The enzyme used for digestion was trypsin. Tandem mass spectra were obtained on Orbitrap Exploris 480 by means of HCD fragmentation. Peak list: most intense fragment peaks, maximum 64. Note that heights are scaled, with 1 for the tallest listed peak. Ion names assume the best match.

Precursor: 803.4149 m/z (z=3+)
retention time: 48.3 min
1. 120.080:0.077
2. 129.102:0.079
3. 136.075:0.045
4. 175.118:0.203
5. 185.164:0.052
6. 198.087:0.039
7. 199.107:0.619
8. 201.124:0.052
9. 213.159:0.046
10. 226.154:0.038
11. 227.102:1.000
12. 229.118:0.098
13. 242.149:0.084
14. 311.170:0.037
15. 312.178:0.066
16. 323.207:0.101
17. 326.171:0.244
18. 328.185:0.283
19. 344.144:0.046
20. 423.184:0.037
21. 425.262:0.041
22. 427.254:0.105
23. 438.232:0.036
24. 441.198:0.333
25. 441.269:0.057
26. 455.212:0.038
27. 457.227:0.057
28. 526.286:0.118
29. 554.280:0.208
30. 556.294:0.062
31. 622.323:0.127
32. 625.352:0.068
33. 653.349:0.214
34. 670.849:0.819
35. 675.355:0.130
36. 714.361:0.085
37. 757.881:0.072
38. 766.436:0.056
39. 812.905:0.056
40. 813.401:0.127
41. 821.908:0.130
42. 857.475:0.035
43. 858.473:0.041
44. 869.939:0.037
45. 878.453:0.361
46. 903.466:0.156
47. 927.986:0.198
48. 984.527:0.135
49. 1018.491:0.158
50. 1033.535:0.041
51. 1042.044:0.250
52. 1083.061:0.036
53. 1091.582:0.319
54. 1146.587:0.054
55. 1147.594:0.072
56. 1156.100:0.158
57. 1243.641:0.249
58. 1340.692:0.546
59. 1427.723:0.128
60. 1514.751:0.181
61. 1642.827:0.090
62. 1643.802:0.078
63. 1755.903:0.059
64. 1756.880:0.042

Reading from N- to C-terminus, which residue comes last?
R, that is, arginine.

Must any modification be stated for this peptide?
No.

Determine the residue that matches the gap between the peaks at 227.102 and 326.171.
Observed 99.069, residue mass 99.068, matched to valine (V).

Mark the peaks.
y1 = 175.118, y2 = 312.178, y3 = 425.262, y5 = 675.355, y7 = 903.466, y8 = 1018.491, y9 = 1146.587, y10 = 1243.641, y10²⁺ = 622.323, y11 = 1340.692, y11²⁺ = 670.849, y12 = 1427.723, y12²⁺ = 714.361, y13 = 1514.751, y13²⁺ = 757.881, y14 = 1642.827, y14²⁺ = 821.908, y15 = 1755.903, y15²⁺ = 878.453, y16²⁺ = 927.986, y17²⁺ = 984.527, y18²⁺ = 1042.044, y19²⁺ = 1091.582, y20²⁺ = 1156.100, b2 = 227.102, b3 = 326.171, b4 = 441.198, b5 = 554.280, b6 = 653.349, b7 = 766.436, y14-H2O²⁺ = 812.905, y14-NH3²⁺ = 813.401, y15-NH3²⁺ = 869.939, y18-NH3²⁺ = 1033.535, y19-NH3²⁺ = 1083.061, b4-H2O = 423.184, b11-H2O = 1147.594, a2 = 199.107, a5 = 526.286, a6 = 625.352, internal LV-CO = 185.164, internal EV-CO = 201.124, internal LV = 213.159, internal PK = 226.154, internal EV = 229.118, internal IQ = 242.149, internal PPK = 323.207, internal VDL = 328.185, internal EVD = 344.144, internal VDLV = 427.254, internal PPKD = 438.232, internal DLVI = 441.269, internal EVDL = 457.227, immonium Y = 136.075

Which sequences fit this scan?
PEVDLVIQSSPPKDVESYIHR, confident